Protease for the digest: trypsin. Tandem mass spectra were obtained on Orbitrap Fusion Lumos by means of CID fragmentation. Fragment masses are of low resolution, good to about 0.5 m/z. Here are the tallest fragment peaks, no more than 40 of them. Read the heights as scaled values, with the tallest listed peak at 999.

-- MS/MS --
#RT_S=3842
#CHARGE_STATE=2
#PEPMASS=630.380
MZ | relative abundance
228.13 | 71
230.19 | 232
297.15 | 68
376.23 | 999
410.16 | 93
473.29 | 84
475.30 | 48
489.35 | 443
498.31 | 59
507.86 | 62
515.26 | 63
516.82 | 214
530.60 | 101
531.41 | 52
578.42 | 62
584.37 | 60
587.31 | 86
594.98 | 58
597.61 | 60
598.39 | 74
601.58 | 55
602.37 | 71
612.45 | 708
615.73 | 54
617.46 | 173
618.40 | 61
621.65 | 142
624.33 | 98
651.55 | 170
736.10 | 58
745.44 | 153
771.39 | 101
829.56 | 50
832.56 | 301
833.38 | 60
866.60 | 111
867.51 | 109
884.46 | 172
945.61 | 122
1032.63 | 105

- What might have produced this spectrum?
  NLSLSQQLK(+229.16)
Match probability: 99%

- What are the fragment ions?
  228.13 [b2]; 297.15 [b3-H2O]; 376.23 [y1]; 410.16 [b4-H2O]; 473.29 [y6²⁺]; 489.35 [y2]; 498.31 [b5-NH3]; 507.86 [y7-H2O²⁺]; 515.26 [b5]; 516.82 [y7²⁺]; 617.46 [y3]; 618.40 [y3 13C]; 621.65 [prec-H2O²⁺]; 745.44 [y4]; 771.39 [b7]; 832.56 [y5]; 833.38 [y5 13C]; 866.60 [b8-H2O]; 884.46 [b8]; 945.61 [y6]; 1032.63 [y7]

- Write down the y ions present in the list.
  y1, y2, y3, y4, y5, y6 and y7.

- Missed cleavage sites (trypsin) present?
  Count: 0.

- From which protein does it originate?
  Phosphopentomutase (PGM2, Q96G03), residues 458 to 466.

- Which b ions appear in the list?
  b2, b5, b7 and b8.